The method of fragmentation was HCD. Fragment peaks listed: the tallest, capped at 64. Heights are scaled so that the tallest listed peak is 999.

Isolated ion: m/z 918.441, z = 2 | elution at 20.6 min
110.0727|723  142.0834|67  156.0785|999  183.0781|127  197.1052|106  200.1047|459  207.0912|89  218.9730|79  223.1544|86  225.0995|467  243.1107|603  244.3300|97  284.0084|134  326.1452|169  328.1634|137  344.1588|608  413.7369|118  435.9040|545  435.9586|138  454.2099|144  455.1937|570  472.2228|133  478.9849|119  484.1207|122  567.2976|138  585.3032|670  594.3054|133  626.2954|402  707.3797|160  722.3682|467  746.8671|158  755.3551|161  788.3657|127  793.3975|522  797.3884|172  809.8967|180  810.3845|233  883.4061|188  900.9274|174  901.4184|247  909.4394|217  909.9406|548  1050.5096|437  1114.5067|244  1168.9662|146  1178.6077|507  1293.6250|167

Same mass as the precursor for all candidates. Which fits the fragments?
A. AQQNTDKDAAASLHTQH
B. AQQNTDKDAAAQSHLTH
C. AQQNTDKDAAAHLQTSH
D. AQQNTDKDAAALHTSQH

(C)
In terms of matched b and y ions, the counts are 10 for A, 11 for B, 17 for C and 11 for D.

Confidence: 0.99
Explained peaks: [(156.0785, "y1"), (110.0727, "imm. H"), (585.3032, "y5"), (344.1588, "y3"), (243.1107, "y2"), (455.1937, "y4-NH3"), (909.9406, "parent-NH3++"), (793.3975, "y7"), (1178.6077, "y11"), (225.0995, "y2-H2O"), (722.3682, "y6"), (200.1047, "b2"), (1050.5096, "y10"), (626.2954, "b12++"), (901.4184, "b8"), (1114.5067, "b11"), (810.3845, "y15-NH3++"), (909.4394, "parent-H2O++"), (883.4061, "b8-H2O"), (809.8967, "y15-H2O++"), (797.3884, "b15++"), (326.1452, "y3-H2O"), (1293.6250, "y12"), (746.8671, "b14++"), (454.2099, "y4-H2O"), (567.2976, "y5-H2O"), (328.1634, "b3"), (472.2228, "y4"), (183.0781, "b2-NH3")]